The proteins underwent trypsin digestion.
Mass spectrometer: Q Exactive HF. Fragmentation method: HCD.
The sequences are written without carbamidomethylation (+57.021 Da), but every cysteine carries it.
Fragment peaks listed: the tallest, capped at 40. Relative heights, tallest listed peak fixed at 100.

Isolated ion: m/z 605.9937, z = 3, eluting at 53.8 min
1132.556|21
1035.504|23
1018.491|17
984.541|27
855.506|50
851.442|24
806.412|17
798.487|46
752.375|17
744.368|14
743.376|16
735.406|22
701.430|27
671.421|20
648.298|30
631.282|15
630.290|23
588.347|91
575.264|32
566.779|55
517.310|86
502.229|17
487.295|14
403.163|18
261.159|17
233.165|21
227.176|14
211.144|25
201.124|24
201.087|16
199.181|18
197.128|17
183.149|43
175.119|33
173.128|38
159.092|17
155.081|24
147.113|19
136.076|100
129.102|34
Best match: QAYGVEIAEGPLAGLTAR
Match probability: 0.90
Formula: C80H130N22O26 | Matched intensity: 58% | Precursor neutral mass: 1814.959 Da | Stretches of unproven order: Q1-E6, I7-A8, G14-A17
Annotation:
1132.556|21 ?
1035.504|23 ?
1018.491|17 b10
984.541|27 y10
855.506|50 y9
851.442|24 ?
806.412|17 ?
798.487|46 y8
752.375|17 ?
744.368|14 ?
743.376|16 b7-H2O
735.406|22 ?
701.430|27 y7
671.421|20 ?
648.298|30 b6
631.282|15 ?
630.290|23 b6-H2O
588.347|91 y6
575.264|32 ?
566.779|55 ?
517.310|86 y5
502.229|17 b5-NH3
487.295|14 ?
403.163|18 b4-NH3
261.159|17 ?
233.165|21 ?
227.176|14 ?
211.144|25 int(PL)
201.124|24 ?
201.087|16 int(AE)
199.181|18 ?
197.128|17 ?
183.149|43 int(PL-CO)
175.119|33 y1
173.128|38 ?
159.092|17 ?
155.081|24 int(GP)
147.113|19 ?
136.076|100 immonium Y
129.102|34 ?